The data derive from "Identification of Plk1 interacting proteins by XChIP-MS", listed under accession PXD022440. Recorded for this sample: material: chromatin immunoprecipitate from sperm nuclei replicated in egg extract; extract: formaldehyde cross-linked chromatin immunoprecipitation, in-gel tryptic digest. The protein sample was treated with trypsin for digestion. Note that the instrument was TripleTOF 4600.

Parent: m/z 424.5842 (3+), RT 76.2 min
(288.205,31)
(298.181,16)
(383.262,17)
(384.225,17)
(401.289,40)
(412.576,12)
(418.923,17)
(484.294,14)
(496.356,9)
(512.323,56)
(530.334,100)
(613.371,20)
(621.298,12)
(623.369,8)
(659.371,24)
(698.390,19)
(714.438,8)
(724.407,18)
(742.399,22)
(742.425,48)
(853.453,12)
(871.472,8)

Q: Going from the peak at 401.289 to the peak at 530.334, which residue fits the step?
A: The two peaks differ by 129.045; this matches glutamate (E), residue mass 129.043.

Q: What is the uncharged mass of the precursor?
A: It is 1270.731 Da, since (m/z − 1.00728) × 3 gives that value.

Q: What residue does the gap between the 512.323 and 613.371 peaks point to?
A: The two peaks differ by 101.048; this matches threonine (T), residue mass 101.048.

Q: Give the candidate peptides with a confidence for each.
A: IRLETEEILR (prob. 99%)

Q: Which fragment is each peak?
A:
m/z 288.21: y2
m/z 298.18: b5-H2O++
m/z 401.29: y3
m/z 512.32: b4
m/z 530.33: y4
m/z 613.37: b5
m/z 659.37: y5
m/z 724.41: b6-H2O
m/z 742.43: b6
m/z 853.45: b7-H2O

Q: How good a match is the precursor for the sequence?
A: The calculated value is m/z 424.5821, and the resulting error is +4.9 ppm.

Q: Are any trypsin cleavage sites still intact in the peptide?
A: Count: 1. Location: after R2.